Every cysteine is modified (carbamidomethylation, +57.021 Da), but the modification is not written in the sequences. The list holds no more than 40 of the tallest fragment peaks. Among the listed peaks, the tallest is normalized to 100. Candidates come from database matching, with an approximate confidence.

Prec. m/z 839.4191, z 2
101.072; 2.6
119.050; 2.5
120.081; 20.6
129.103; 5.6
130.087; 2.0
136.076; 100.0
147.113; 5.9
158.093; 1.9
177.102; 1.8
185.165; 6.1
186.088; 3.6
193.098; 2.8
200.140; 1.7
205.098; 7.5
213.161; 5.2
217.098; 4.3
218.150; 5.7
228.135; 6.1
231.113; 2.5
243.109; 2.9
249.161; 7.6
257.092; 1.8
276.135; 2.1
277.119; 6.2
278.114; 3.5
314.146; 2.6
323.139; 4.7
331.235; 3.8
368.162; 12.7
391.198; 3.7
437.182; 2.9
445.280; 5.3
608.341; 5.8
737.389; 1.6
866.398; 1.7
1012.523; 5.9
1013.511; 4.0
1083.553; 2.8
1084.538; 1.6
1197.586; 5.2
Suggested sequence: FGYINAGAFEYNLAK, probability 0.99
Chemical formula: C80H112N18O22
Calculated monoisotopic mass: 1676.8199 Da
Error: +2.3 ppm
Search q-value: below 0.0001
Neutral mass: 1676.824 Da
Matched peaks:
101.072; 2.6 [?]
119.050; 2.5 [?]
120.081; 20.6 [immonium F]
129.103; 5.6 [y1-H2O+]
130.087; 2.0 [y1-NH3+]
136.076; 100.0 [immonium Y]
147.113; 5.9 [y1+]
158.093; 1.9 [internal NA-CO]
177.102; 1.8 [a2+]
185.165; 6.1 [?]
186.088; 3.6 [internal NA]
193.098; 2.8 [?]
200.140; 1.7 [y2-H2O+]
205.098; 7.5 [b2+]
213.161; 5.2 [?]
217.098; 4.3 [?]
218.150; 5.7 [y2+]
228.135; 6.1 [internal IN]
231.113; 2.5 [?]
243.109; 2.9 [internal NAG]
249.161; 7.6 [?]
257.092; 1.8 [?]
276.135; 2.1 [internal GAF]
277.119; 6.2 [internal FE]
278.114; 3.5 [internal YN]
314.146; 2.6 [internal NAGA]
323.139; 4.7 [?]
331.235; 3.8 [y3+]
368.162; 12.7 [b3+]
391.198; 3.7 [internal YIN]
437.182; 2.9 [?]
445.280; 5.3 [y4+]
608.341; 5.8 [y5+]
737.389; 1.6 [y6+]
866.398; 1.7 [?]
1012.523; 5.9 [y9+]
1013.511; 4.0 [?]
1083.553; 2.8 [y10+]
1084.538; 1.6 [?]
1197.586; 5.2 [y11+]

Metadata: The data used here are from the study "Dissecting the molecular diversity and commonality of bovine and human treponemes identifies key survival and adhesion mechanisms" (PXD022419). The protease used was trypsin. The spectra were recorded on Q Exactive.